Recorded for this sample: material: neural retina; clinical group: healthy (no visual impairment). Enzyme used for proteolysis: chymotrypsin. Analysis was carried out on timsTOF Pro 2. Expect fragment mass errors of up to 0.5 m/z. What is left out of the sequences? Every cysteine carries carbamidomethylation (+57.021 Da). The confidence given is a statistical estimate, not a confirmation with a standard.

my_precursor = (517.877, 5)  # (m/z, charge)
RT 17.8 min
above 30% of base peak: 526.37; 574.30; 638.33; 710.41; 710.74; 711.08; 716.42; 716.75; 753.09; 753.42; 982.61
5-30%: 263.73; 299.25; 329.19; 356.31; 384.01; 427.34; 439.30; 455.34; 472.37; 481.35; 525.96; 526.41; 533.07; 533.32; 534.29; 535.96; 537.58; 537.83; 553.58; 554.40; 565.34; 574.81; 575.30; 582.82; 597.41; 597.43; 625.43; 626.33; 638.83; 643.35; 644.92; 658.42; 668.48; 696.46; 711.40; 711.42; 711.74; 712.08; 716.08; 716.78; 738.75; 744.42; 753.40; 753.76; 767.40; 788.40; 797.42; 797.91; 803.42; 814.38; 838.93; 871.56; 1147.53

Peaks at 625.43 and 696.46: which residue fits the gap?
Measured gap 71.03 versus residue mass 71.04: a match to alanine (A).

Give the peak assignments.
329.19 (y2 +FY) | 744.42 (y6) | 455.34 (b4) | 554.40 (b5 +V) | 625.43 (b6 +A) | 696.46 (b7 +A) | 767.40 (b8 +A) | 982.61 (b10 +SK) | 658.42 (b13++ +PHV) | 710.41 (b20+++) | 753.42 (b21+++ +Q) | 356.31 (a3) | 439.30 (y3-H2O or b13+++)

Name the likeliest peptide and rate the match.
RKVAVAAASKPHVEIRQDGDQFY
Conf.: firm

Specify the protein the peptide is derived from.
Cellular retinoic acid-binding protein 1 (CRABP1, P29762), residues 30 to 52.